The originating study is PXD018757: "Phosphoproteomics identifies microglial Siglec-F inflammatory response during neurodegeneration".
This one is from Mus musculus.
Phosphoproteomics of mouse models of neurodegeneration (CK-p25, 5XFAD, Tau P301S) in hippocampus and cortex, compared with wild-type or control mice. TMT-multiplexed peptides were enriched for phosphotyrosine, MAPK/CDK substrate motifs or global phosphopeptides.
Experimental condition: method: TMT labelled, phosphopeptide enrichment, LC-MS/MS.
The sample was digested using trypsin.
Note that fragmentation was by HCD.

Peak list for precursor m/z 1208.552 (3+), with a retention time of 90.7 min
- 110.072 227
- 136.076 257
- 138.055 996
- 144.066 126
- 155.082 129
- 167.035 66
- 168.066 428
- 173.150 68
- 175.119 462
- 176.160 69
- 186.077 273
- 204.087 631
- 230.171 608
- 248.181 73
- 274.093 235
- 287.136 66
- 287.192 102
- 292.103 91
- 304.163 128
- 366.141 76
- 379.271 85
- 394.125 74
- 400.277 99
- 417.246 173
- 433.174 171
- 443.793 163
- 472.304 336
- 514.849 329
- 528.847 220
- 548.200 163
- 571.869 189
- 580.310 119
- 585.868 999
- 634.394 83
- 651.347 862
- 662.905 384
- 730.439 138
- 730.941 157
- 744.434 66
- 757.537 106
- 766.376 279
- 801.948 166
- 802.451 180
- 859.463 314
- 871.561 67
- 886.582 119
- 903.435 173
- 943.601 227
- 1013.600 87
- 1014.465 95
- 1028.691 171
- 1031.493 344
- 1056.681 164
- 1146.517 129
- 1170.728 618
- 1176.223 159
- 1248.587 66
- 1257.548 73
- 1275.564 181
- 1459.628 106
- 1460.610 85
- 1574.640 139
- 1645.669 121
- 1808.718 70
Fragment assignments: {"585.868": "b7²⁺", "651.347": "y5", "1170.728": "b7", "230.171": "cleaved tag", "175.119": "y1", "662.905": "b9²⁺", "1031.493": "y8", "472.304": "b5²⁺", "859.463": "b12²⁺", "766.376": "y6", "136.076": "imm(Y)", "110.072": "imm(H)", "943.601": "b5", "528.847": "b6²⁺", "1275.564": "y10", "802.451": "b11²⁺ M+1", "417.246": "y3", "903.435": "y7", "1028.691": "a6", "433.174": "internal-PGYD", "801.948": "b11²⁺", "1056.681": "b6", "443.793": "b4²⁺", "548.200": "internal-PGYDD", "1574.640": "y13-H3PO4", "155.082": "internal-PG", "1146.517": "y9", "304.163": "y2", "1645.669": "y14-H3PO4", "886.582": "b4", "580.310": "y4", "757.537": "b3", "287.192": "b1", "400.277": "b2", "1014.465": "y8-NH3", "379.271": "b3²⁺", "634.394": "b8²⁺", "394.125": "internal-YDD", "1257.548": "y10-H2O", "287.136": "y2-NH3", "744.434": "b10²⁺"}
Top hit: (+229.16)-GLK(+229.16)EGINPGYDDYADS(+79.97)DEDQHDAYLER (secure, 99%)
Modifications: a TMT 6/10/11-plex tag on the N-terminus, a TMT 6/10/11-plex tag on K3 and phosphorylation on S16
Protein match: FACT complex subunit SSRP1 (Ssrp1, Q08943)
Protein's organism: Mus musculus
Observed mass: 3622.634 Da
Order not fixed by the main ion series: Y13-D17